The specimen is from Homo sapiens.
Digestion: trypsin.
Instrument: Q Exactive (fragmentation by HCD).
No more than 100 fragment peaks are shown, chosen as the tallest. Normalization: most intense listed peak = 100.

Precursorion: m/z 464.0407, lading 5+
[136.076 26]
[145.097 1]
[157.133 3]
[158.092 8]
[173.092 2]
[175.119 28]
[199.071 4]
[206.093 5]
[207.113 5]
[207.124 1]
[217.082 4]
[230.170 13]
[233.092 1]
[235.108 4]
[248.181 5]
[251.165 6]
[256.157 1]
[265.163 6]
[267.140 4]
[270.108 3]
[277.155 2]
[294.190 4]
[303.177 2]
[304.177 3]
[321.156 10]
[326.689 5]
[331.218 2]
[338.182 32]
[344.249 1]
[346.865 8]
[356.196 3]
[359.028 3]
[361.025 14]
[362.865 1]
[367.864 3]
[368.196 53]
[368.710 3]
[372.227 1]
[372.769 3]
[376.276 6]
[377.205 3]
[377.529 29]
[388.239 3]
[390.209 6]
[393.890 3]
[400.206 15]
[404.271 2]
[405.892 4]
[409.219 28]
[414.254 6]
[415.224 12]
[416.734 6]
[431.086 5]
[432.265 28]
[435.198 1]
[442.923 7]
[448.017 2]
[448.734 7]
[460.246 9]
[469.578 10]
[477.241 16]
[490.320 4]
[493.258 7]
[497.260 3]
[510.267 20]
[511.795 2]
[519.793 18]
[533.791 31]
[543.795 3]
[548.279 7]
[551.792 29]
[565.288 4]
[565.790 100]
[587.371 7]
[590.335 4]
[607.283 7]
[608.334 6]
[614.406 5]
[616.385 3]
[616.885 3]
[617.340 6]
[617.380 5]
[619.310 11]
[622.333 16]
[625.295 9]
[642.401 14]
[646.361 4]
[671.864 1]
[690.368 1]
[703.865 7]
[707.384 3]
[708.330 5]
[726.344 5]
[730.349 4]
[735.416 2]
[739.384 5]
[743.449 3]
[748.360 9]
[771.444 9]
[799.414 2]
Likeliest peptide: [+229.1629]-RHEM[+15.9949]PPHIYAITDTAYR
Confidence in the match: secure, 99%
Modified residues: a TMT 6/10/11-plex tag on the N-terminus and oxidation on M4 | Chemical formula: C100[13C]4H159N28[15N]O29S | Monoisotopic mass: 2315.1684 Da | Error: -0.5 ppm | Share of listed intensity explained: 50% | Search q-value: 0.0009 | From protein: Myosin-9 (MYH9, P35579) | Position in protein: 143-159 | Taxon: Homo sapiens | Precursor neutral mass: 2315.167 Da | Stretches of unproven order: R1-E3
Fragment annotation: 136.076 (Y immonium) | 145.097 (int(TA-CO)) | 158.092 (y1-NH3) | 173.092 (int(TA)) | 175.119 (y1) | 199.071 (int(TD-H2O)) | 207.113 (int(YA-CO)) | 217.082 (int(TD)) | 230.170 (tag ion) | 235.108 (int(YA)) | 267.140 (b4^3) | 277.155 (int(IY)) | 321.156 (y2-NH3) | 326.689 (b3^2) | 338.182 (y2) | 377.529 (b7^3) | 400.206 (b4^2) | 409.219 (y3) | 415.224 (b8^3) | 448.734 (b5^2) | 469.578 (b9^3) | 493.258 (b10^3) | 497.260 (b6^2) | 510.267 (y4) | 565.790 (b7^2) | 607.283 (y5-H2O) | 622.333 (b8^2) | 625.295 (y5) | 703.865 (b9^2) | 708.330 (y6-H2O) | 726.344 (y6) | 739.384 (b10^2) | 799.414 (b4)